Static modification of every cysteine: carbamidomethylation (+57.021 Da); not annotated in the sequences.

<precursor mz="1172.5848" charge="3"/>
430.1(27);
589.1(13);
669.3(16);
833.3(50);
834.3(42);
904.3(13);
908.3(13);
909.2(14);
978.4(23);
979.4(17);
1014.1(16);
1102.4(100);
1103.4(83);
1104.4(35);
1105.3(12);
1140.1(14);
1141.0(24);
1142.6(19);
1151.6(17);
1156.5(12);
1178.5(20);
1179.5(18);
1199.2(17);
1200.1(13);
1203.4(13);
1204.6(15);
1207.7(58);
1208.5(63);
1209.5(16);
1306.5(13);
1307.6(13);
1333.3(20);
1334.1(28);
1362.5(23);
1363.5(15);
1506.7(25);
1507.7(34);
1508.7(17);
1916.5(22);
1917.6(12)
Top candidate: [Acetyl]-SAAAAVRPLVTVQTVDSDMATDATPTAPFPDVMK [fairly high]
Elemental formula: C152H247N39O52S2
Calculated monoisotopic mass: 3514.7324 Da
Error: +0.1 ppm
Intensity explained: 48%
Bonds covered: 9 of 33
Order taken from the database: S1-R7, P8-V10, T11-V12, Q13-V15, D16-A23, P25-T26, P28-F29, P30-K34
Fragment ions:
430.1(27) (?);
589.1(13) (y5);
669.3(16) (b7);
833.3(50) (y7);
834.3(42) (?);
904.3(13) (y8);
908.3(13) (?);
909.2(14) (?);
978.4(23) (b10);
979.4(17) (b10 M+1);
1014.1(16) (?);
1102.4(100) (y10);
1103.4(83) (y10 M+1);
1104.4(35) (?);
1105.3(12) (?);
1140.1(14) (?);
1141.0(24) (?);
1142.6(19) (?);
1151.6(17) (?);
1156.5(12) (?);
1178.5(20) (b12);
1179.5(18) (b12 M+1);
1199.2(17) (?);
1200.1(13) (?);
1203.4(13) (y11);
1204.6(15) (?);
1207.7(58) (b24++);
1208.5(63) (?);
1209.5(16) (?);
1306.5(13) (b13 or b26++);
1307.6(13) (?);
1333.3(20) (b27-H2O++);
1334.1(28) (?);
1362.5(23) (?);
1363.5(15) (?);
1506.7(25) (b15);
1507.7(34) (?);
1508.7(17) (?);
1916.5(22) (?);
1917.6(12) (?)

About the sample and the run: Digestion enzyme: trypsin. The spectra were recorded with CID fragmentation. The fragment scans are low resolution (about ±0.5 m/z).